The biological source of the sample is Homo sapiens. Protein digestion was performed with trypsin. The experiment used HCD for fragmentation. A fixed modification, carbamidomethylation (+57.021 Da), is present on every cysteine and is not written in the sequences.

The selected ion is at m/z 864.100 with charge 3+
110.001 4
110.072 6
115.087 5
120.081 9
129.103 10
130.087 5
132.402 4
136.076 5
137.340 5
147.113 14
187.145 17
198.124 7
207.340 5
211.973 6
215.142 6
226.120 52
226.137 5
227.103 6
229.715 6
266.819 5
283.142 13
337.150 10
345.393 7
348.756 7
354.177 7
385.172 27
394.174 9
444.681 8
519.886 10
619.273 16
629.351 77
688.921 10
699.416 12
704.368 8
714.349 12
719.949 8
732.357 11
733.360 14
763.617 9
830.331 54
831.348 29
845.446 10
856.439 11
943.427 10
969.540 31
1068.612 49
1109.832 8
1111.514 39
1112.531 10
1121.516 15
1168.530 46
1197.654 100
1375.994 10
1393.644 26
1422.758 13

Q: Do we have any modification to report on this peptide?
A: No, nothing to report.

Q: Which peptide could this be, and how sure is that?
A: TLVQREELVEPQGPAISDFSCSK
Probability correct: 99%

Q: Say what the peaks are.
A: y1 (147.11), y3 (394.17), y7 (830.33), y8 (943.43), y10 (1111.51), y11 (1168.53), y13 (1393.64), b2 (215.14), b7 (856.44), b8 (969.54), b9 (1068.61), b10 (1197.65), b12 (1422.76), y1-H2O (129.10), y1-NH3 (130.09), a2 (187.15), internal PQ-CO (198.12), internal PQ (226.12), internal EP (227.10), internal PQG (283.14), internal QGPA (354.18), imm. F (120.08)

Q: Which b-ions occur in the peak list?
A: b2, b7, b8, b9, b10 and b12.

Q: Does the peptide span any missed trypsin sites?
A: 1 (after R5).

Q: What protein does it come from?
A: Very large A-kinase anchor protein (CRYBG3, Q68DQ2), residues 419 to 441.